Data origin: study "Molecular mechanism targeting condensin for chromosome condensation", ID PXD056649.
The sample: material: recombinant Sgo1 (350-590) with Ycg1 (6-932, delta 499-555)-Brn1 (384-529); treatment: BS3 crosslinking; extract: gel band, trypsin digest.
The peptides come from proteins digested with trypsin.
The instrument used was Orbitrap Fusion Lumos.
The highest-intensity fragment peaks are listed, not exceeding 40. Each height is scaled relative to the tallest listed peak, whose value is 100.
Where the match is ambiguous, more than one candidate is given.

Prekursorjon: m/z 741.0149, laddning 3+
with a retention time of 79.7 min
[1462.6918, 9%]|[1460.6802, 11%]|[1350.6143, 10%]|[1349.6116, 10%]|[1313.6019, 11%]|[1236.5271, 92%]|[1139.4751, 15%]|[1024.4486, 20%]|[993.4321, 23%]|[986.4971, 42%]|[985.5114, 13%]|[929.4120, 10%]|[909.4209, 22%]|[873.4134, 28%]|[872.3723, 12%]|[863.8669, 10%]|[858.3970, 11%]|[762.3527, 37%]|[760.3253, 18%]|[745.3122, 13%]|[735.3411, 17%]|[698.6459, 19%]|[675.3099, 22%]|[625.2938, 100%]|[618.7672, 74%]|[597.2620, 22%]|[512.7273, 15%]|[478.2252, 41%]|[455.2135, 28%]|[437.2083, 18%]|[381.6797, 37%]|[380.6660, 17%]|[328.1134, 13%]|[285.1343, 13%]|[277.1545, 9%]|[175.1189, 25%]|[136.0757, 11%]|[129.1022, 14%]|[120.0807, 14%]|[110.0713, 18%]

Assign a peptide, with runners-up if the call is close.
1. KNDTHYLLPDDFHFSTDR, very high, 99%

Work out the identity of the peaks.
110.0713 [immonium H], 120.0807 [immonium F], 136.0757 [immonium Y], 175.1189 [y1], 277.1545 [internal YL], 285.1343 [internal FH], 328.1134 [internal PDD], 381.6797 [y6^2], 455.2135 [y7^2], 478.2252 [y4], 512.7273 [y8^2], 618.7672 [y10^2], 625.2938 [y5], 675.3099 [y11^2], 735.3411 [precursor-NH3^3], 762.3527 [y6], 909.4209 [y7], 985.5114 [b8], 1024.4486 [y8], 1139.4751 [y9], 1236.5271 [y10], 1349.6116 [y11], 1350.6143 [y11 isotope], 1462.6918 [y12]

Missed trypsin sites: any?
missed=1; after K1.

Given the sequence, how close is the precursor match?
The computed m/z is 741.0151; the error is therefore -0.3 ppm.